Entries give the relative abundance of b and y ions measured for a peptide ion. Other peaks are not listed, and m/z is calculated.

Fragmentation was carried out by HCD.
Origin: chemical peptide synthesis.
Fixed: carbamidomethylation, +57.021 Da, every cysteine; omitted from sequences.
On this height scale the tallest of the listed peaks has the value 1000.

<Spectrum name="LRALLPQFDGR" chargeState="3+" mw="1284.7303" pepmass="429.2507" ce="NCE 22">
<mzs>175.119 227.660 232.140 247.622 284.202 311.651 332.729 347.167 360.177 396.758 416.719 454.314 470.292 494.236 567.398 586.830 622.294 664.450 719.347 792.509 832.431</mzs>
<intensities>3 12 123 41 35 3 130 119 912 55 16 263 18 483 1000 2 146 4 173 58 2</intensities>
<assignment>"y1" "b4(2+)" "y2" "y4(2+)" "b5(2+)" "y5(2+)" "b6(2+)" "y3" "y6(2+)" "b7(2+)" "y7(2+)" "b4" "b8(2+)" "y4" "b5" "y10(2+)" "y5" "b6" "y6" "b7" "y7"</assignment>
</Spectrum>

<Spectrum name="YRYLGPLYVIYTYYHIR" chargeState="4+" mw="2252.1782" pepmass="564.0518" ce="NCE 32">
<mzs>175.119 288.203 294.666 320.172 327.174 375.700 376.198 425.262 426.722 432.242 483.235 508.253 513.774 534.289 564.795 588.325 596.319 614.330 653.341 695.861 697.379 750.393 751.389 752.403 852.436 863.477 1015.500 1026.541 1125.609 1128.584 1227.652</mzs>
<intensities>177 93 29 49 23 345 182 196 215 88 58 468 75 57 528 399 65 150 1000 117 31 61 513 226 760 698 731 252 79 253 38</intensities>
<assignment>"y1" "y2" "y4(2+)" "b2" "b5(2+)" "b6(2+)" "y5(2+)" "y3" "y6(2+)" "b7(2+)" "b3" "y7(2+)" "b8(2+)" "y12(3+)" "y8(2+)" "y4" "b4" "y9(2+)" "b5" "y10(2+)" "y16(3+)" "b6" "y5" "y11(2+)" "y6" "b7" "y7" "b8" "b9" "y8" "y9"</assignment>
</Spectrum>

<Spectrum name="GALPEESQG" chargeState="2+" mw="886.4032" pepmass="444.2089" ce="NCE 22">
<mzs>129.066 204.098 242.150 291.130 339.203 420.173 468.245 549.215 597.288 646.268 684.320 759.352</mzs>
<intensities>81 49 372 74 30 40 46 14 138 1000 113 33</intensities>
<assignment>"b2" "y2" "b3" "y3" "b4" "y4" "b5" "y5" "b6" "y6" "b7" "y7"</assignment>
</Spectrum>

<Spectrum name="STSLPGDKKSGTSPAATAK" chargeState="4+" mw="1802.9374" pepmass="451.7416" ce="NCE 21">
<mzs>147.113 189.087 218.150 276.119 279.666 319.198 323.182 389.203 390.235 416.214 440.237 448.565 461.272 472.244 472.588 486.256 510.283 539.293 558.325 572.976 573.828 623.817 645.357 659.852 707.862 708.378</mzs>
<intensities>9 208 7 7 133 9 12 13 50 8 8 11 38 8 413 5 56 1000 66 194 11 22 7 8 6 253</intensities>
<assignment>"y1" "b2" "y2" "b3" "y6(2+)" "y3" "y7(2+)" "b4" "y4" "b13(3+)" "y14(3+)" "b14(3+)" "y5" "b15(3+)" "y15(3+)" "b5" "y16(3+)" "y17(3+)" "y6" "y18(3+)" "y12(2+)" "b13(2+)" "y7" "y14(2+)" "b15(2+)" "y15(2+)"</assignment>
</Spectrum>

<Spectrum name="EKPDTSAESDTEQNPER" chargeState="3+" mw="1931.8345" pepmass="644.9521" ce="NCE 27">
<mzs>175.119 322.162 365.174 401.214 429.696 437.207 473.212 515.257 530.725 538.236 581.249 638.276 643.316 645.770 658.304 709.799 729.341 766.821 772.358 858.384 873.406 945.416 988.433 1060.443 1075.465 1290.533</mzs>
<intensities>26 33 25 204 75 46 69 170 158 20 62 22 188 1000 20 50 42 66 128 65 96 21 75 35 52 18</intensities>
<assignment>"y1" "y5(2+)" "b7(2+)" "y3" "b8(2+)" "y7(2+)" "b9(2+)" "y4" "b10(2+)" "y9(2+)" "b11(2+)" "y11(2+)" "y5" "b12(2+)" "b6" "b13(2+)" "b7" "b14(2+)" "y6" "b8" "y7" "b9" "y8" "b10" "y9" "b12"</assignment>
</Spectrum>

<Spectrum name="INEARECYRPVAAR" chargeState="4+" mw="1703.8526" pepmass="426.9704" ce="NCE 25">
<mzs>175.119 228.134 246.156 257.161 292.661 317.193 331.508 335.211 357.177 357.182 416.262 416.743 426.556 450.235 487.242 493.249 496.758 510.921 513.314 531.263 561.280 739.370 796.392</mzs>
<intensities>6 13 1 3 1 2 1 1 2 2 1 4 10 80 17 241 9 1 13 1000 6 1 1</intensities>
<assignment>"y1" "b2" "y2" "y5(2+)" "b5(2+)" "y3" "y8(3+)" "y6(2+)" "b3" "b6(2+)" "y4" "y7(2+)" "y10(3+)" "y11(3+)" "b12(3+)" "y12(3+)" "y8(2+)" "b13(3+)" "y5" "y13(3+)" "y9(2+)" "y12(2+)" "y13(2+)"</assignment>
</Spectrum>

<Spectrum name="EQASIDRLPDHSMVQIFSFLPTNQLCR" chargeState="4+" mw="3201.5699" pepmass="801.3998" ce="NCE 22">
<mzs>175.119 258.108 329.146 335.150 345.671 444.721 448.234 501.263 569.942 574.798 576.292 607.637 644.289 656.660 675.326 685.670 690.335 691.848 734.693 748.390 764.042 772.388 790.380 791.383 854.410 888.436 910.952 913.474 956.816 984.486 1001.520 1028.002 1101.536 1148.588 1158.078 1235.620</mzs>
<intensities>23 5 6 23 6 543 23 84 27 16 18 40 4 60 7 89 38 12 20 14 20 57 32 53 107 1000 145 18 8 74 60 124 245 17 156 20</intensities>
<assignment>"y1" "b2" "b3" "y2" "y5(2+)" "y7(2+)" "y3" "y8(2+)" "b15(3+)" "y9(2+)" "y4" "b16(3+)" "b6" "b17(3+)" "b12(2+)" "b18(3+)" "y5" "y11(2+)" "b19(3+)" "y12(2+)" "y19(3+)" "b20(3+)" "b14(2+)" "y6" "b15(2+)" "y7" "b16(2+)" "b8" "b25(3+)" "b17(2+)" "y8" "b18(2+)" "b19(2+)" "y9" "b20(2+)" "y10"</assignment>
</Spectrum>

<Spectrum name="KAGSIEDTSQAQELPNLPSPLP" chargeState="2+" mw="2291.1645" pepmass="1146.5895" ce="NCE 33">
<mzs>116.071 229.155 326.207 413.239 457.277 510.292 586.320 608.794 623.376 673.315 701.346 802.394 834.472 889.426 891.947 1017.485 1088.522 1216.580 1345.623 1458.707</mzs>
<intensities>242 151 685 132 76 1000 132 105 185 158 198 81 417 110 270 146 238 135 180 323</intensities>
<assignment>"y1" "y2" "y3" "y4" "b5" "y5" "b6" "b12(2+)" "y6" "b13(2+)" "b7" "b8" "y8" "b9" "b17(2+)" "b10" "b11" "b12" "b13" "b14"</assignment>
</Spectrum>

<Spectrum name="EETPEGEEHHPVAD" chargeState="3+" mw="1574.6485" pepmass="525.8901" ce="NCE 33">
<mzs>134.045 205.082 259.092 401.203 457.193 495.717 538.262 560.239 608.765 659.289 804.363 990.428 1119.470</mzs>
<intensities>335 389 129 317 100 112 81 106 1000 302 59 152 59</intensities>
<assignment>"y1" "y2" "b2" "y4" "b4" "y9(2+)" "y5" "y10(2+)" "y11(2+)" "y12(2+)" "y7" "y9" "y10"</assignment>
</Spectrum>

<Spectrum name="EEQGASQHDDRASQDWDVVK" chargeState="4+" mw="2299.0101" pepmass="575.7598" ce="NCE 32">
<mzs>147.113 246.181 259.092 345.250 460.277 524.246 595.943 602.309 614.254 619.622 638.629 646.356 659.823 717.336 761.383 785.866 893.411 957.440 976.473</mzs>
<intensities>555 317 80 217 126 218 621 34 37 169 1000 207 277 278 74 559 125 35 32</intensities>
<assignment>"y1" "y2" "b2" "y3" "y4" "y13(3+)" "y15(3+)" "y10(2+)" "b16(3+)" "y16(3+)" "y17(3+)" "y5" "y11(2+)" "y12(2+)" "y6" "y13(2+)" "y15(2+)" "y17(2+)" "y8"</assignment>
</Spectrum>

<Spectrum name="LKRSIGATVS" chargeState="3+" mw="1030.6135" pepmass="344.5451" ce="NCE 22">
<mzs>106.050 205.118 363.735 414.259 463.793 485.319 598.404 655.425 726.462 827.510</mzs>
<intensities>1000 22 123 844 427 22 39 33 146 157</intensities>
<assignment>"y1" "y2" "b7(2+)" "b8(2+)" "b9(2+)" "b4" "b5" "b6" "b7" "b8"</assignment>
</Spectrum>

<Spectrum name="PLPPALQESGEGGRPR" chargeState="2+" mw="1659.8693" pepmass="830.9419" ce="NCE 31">
<mzs>175.119 211.144 272.172 542.316 593.302 677.347 725.873 728.380 782.416 815.412 944.454 1072.513 1119.568 1185.597 1256.634 1353.687 1389.712 1450.740</mzs>
<intensities>18 34 26 24 6 65 1000 10 39 20 8 20 11 12 9 46 8 29</intensities>
<assignment>"y1" "b2" "y2" "y5" "y11(2+)" "y13(2+)" "y14(2+)" "y7" "y15(2+)" "y8" "y9" "y10" "b11" "y11" "y12" "y13" "b14" "y14"</assignment>
</Spectrum>

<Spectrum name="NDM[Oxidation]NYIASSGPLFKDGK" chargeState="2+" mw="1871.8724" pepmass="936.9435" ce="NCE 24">
<mzs>204.134 319.161 377.113 447.256 491.155 594.325 654.219 767.303 804.461 822.409 835.380 838.340 861.483 879.922 948.515 1012.404 1035.547 1106.584 1219.668 1426.631 1496.774 1669.753</mzs>
<intensities>258 219 141 228 150 124 449 182 154 594 83 97 242 169 189 49 462 1000 487 72 118 167</intensities>
<assignment>"y2" "y3" "b3" "y4" "b4" "y5" "b5" "b6" "y7" "y15(2+)" "b15(2+)" "b7" "y8" "y16(2+)" "y9" "b9" "y10" "y11" "y12" "b13" "y14" "b15"</assignment>
</Spectrum>

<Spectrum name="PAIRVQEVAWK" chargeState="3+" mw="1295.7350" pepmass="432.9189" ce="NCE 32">
<mzs>147.113 169.097 219.645 282.181 333.192 397.730 404.229 438.282 447.264 482.782 503.298 508.288 537.351 564.830 575.822 600.348 632.340 665.409 760.399 794.452 859.467 893.520 964.557</mzs>
<intensities>342 117 41 8 205 268 104 15 155 35 57 158 15 395 12 1000 39 25 12 147 13 53 157</intensities>
<assignment>"y1" "b2" "b4(2+)" "b3" "y2" "b7(2+)" "y3" "b4" "b8(2+)" "b9(2+)" "y4" "y8(2+)" "b5" "y9(2+)" "b10(2+)" "y10(2+)" "y5" "b6" "y6" "b7" "y7" "b8" "b9"</assignment>
</Spectrum>